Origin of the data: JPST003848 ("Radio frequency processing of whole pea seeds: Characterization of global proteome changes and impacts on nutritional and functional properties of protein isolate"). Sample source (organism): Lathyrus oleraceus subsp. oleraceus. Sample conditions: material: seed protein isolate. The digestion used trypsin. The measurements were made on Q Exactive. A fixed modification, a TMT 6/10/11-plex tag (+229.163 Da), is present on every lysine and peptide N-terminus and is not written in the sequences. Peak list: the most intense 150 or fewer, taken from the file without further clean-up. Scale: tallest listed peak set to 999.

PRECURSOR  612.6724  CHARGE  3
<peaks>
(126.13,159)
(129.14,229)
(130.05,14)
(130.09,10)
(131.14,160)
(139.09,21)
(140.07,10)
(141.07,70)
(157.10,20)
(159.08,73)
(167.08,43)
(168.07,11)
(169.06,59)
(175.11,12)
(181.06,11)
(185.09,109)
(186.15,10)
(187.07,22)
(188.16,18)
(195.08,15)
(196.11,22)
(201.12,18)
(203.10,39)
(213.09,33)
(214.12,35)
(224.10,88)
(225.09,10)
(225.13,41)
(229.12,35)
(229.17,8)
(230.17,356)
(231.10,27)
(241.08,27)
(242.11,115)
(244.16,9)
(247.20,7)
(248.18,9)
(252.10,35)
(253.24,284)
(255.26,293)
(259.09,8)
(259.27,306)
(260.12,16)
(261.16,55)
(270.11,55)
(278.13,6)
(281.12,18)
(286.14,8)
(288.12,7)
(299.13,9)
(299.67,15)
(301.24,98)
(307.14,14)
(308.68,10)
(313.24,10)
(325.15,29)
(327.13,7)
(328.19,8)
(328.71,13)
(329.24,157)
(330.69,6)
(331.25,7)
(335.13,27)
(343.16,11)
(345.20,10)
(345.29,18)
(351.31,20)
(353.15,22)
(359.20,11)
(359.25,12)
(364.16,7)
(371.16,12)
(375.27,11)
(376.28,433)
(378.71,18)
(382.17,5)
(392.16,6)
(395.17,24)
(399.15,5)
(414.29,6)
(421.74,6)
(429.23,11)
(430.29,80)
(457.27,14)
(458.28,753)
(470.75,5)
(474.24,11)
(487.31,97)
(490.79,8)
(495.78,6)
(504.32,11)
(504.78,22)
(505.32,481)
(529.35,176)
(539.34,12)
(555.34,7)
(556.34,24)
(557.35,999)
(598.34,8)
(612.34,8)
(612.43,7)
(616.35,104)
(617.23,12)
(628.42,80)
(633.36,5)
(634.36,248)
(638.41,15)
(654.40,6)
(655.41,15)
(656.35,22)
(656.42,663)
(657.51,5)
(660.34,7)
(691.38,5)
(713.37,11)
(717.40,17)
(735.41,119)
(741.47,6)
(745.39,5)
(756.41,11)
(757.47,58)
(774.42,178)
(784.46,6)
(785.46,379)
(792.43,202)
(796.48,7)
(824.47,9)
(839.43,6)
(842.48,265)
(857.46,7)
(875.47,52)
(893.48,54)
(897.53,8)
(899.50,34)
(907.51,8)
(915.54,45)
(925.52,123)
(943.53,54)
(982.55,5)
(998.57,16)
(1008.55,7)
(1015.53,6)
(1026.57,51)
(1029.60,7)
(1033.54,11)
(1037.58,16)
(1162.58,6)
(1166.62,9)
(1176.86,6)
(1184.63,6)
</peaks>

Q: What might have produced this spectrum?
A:
1) VEVVEGTTGTEEK - 99%

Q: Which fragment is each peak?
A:
ion	m/z
b3	557.35
b2	458.28
b4	656.42
y2	505.32
y1	376.28
b5	785.46
tag ion	230.17
b6	842.48
y3	634.36
reporter	129.14
y5	792.43
y5-H2O	774.42
a3	529.35
reporter	131.14
reporter	126.13
b1	329.24
b7-H2O	925.52
y4	735.41
int. GTT-H2O	242.11
int. TT-H2O	185.09
y3-H2O	616.35
a1	301.24
y2-H2O	487.31
a4	628.42
a2	430.29
int. GT	159.08
int. GT-H2O	141.07
int. EG-H2O	169.06
a5	757.47
int. EGT-H2O	270.11
y6	893.48
b7	943.53
y6-H2O	875.47
b8-H2O	1026.57
a7	915.54
int. TT	203.10
int. EV	229.12
int. TE-H2O	213.09
int. EE-H2O	241.08
int. TE	231.10
int. EG	187.07
int. EV-CO	201.12
y4-H2O	717.40
int. GTT	260.12
b4-H2O	638.41
int. TT-CO	175.11
b3-H2O	539.34
y1-NH3	359.25
y4-H2O^2+	359.20
y8-H2O	1033.54
y3-H2O^2+	308.68
b6-H2O	824.47
y2-H2O^2+	244.16
int. VEG	286.14
int. EVV	328.19
int. EE	259.09
int. EGT	288.12
b10-H2O	1184.63
y9-H2O	1162.58